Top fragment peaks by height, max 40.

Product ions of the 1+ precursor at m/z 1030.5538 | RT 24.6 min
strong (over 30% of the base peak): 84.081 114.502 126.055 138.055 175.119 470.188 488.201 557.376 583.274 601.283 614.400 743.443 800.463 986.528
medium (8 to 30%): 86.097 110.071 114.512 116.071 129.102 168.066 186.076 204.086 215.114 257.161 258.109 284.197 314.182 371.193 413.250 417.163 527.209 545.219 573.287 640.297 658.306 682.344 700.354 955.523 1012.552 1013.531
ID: TEGEAIVVRG (near certain)
Modified residues: none | Precursor mass error: +1.0 ppm | Cleavages seen: 7 of 9 | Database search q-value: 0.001 | From protein: Uncharacterized protein (HERILL_LOCUS6160, A0A7R8UMF6) | Position in protein: 63-72 | Organism: Hermetia illucens | Observed mass: 1029.547 Da
Peak identities: 614.400 y6, 800.463 y8, 488.201 b5, 743.443 y7, 601.283 b6, 470.188 b5-18, 583.274 b6-18, 1012.552 precursor-18, 955.523 b9, 700.354 b7, 258.109 internal-GEA, 573.287 a6, 1013.531 precursor-17, 682.344 b7-18, 417.163 b4, 284.197 internal-AIV, 86.097 Imm-L/I, 371.193 internal-GEAI

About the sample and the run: Taxon: Hermetia illucens. Take into account that no protease digestion was applied to these peptides. Spectra were acquired by HCD fragmentation; the instrument was Q Exactive HF-X.